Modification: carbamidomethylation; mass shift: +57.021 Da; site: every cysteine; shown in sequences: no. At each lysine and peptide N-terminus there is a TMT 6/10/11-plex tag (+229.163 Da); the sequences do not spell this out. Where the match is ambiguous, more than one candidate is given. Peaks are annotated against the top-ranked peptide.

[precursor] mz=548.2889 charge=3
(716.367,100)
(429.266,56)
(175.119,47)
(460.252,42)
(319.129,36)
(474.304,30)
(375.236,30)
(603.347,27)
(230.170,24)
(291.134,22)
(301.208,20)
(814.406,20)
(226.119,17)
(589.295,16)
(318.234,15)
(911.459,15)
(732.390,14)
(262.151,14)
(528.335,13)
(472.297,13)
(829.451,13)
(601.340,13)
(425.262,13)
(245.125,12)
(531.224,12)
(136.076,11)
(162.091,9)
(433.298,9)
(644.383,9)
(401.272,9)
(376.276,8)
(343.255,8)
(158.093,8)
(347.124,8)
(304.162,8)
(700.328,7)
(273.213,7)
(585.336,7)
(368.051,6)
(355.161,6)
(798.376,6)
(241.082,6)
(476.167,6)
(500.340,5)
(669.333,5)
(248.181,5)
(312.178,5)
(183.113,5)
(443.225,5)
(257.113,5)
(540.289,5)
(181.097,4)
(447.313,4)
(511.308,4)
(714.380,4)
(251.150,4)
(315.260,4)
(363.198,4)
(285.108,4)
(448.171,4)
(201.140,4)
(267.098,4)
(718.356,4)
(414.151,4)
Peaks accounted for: 175.119 y1, 262.151 y2, 363.198 y3, 460.252 y4, 589.295 y5, 814.406 y7, 343.255 b1, 472.297 b2, 601.340 b3, 716.367 b4, 829.451 b5, 158.093 y1-NH3, 245.125 y2-NH3, 443.225 y4-NH3, 700.328 y6-NH3, 315.260 a1, 355.161 internal PQE, 230.170 whole tag
Interpretation: LEEDLPQEPTSR, 99%
Chemical formula: C67[13C]4H116N17[15N]O26
Matched intensity: 41%
Bonds covered: 10 of 11
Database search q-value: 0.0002
From protein: Alpha-adducin (Add1, Q9QYC0)
Protein's organism: Mus musculus
Observed mass: 1641.845 Da
Stretches of unproven order: P6-Q7

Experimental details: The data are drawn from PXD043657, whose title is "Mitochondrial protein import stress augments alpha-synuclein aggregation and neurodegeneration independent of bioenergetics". The analysed material came from Mus musculus. Recorded for this sample: material: spinal cord, Triton X-100 insoluble fraction; extract: 0.5% Triton X-100 insoluble fraction. Protein digestion was performed with trypsin. The experiment used Orbitrap Fusion Lumos as its mass spectrometer.